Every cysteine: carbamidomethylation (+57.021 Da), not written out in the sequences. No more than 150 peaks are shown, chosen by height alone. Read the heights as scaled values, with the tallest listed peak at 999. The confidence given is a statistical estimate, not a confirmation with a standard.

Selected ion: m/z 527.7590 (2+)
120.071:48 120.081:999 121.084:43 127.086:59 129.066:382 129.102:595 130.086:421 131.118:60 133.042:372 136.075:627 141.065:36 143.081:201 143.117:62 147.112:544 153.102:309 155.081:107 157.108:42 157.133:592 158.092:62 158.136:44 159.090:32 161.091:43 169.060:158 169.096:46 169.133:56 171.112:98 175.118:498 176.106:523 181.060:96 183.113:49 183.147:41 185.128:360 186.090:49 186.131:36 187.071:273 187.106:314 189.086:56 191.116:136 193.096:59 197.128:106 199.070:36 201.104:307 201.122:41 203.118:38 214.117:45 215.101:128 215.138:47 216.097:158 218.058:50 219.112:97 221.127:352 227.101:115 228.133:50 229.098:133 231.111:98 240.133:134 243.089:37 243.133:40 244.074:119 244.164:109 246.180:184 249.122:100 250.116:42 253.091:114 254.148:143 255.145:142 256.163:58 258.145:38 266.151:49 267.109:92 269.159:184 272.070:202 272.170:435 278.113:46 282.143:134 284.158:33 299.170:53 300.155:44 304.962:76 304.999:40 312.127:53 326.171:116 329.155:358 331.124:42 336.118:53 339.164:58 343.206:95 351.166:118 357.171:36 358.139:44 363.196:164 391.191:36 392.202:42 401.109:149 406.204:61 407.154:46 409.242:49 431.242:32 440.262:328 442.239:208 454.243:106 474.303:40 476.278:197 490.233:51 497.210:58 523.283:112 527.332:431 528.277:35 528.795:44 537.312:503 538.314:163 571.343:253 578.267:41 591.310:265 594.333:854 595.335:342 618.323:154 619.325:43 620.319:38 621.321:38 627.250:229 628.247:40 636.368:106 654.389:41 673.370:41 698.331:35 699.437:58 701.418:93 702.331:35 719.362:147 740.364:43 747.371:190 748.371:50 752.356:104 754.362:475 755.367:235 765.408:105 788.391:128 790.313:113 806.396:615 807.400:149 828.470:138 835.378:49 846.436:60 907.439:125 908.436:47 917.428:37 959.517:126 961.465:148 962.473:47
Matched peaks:
m/z 175.118: y1+ +R
m/z 363.196: y3+ +ST
m/z 476.278: y4+ +L
m/z 591.310: y5+ +D
m/z 719.362: y6+ +Q
m/z 806.396: y7+ +S
m/z 907.439: y8+ +T
m/z 249.122: b2+ +FT
m/z 157.108: y1-H2O+
m/z 158.092: y1-NH3+
m/z 702.331: y6-NH3+
m/z 788.391: y7-H2O+
m/z 231.111: b2-H2O+
m/z 221.127: a2+
m/z 120.081: imm. F
m/z 121.084: imm. F isotope
m/z 807.400: y7+ isotope
m/z 908.436: y8+ isotope
Candidate: FTSQDLSTR
How sure: near certain
Close rivals: none found
Modifications: none; Intensity explained: 18%; Bonds covered: 7 of 8; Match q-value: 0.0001; Protein match: WD repeat-containing protein 89 (Wdr89, Q9D0R9); Species: Mus musculus; Neutral mass: 1053.503 Da; Order not shown by the fragments: S7-T8

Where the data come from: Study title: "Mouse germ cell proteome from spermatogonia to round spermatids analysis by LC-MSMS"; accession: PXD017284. Taxonomy: Mus musculus. The sample: material: male germ cells; fraction: fraction 1. Proteolysis was carried out with trypsin. Measured on Q Exactive HF (HCD).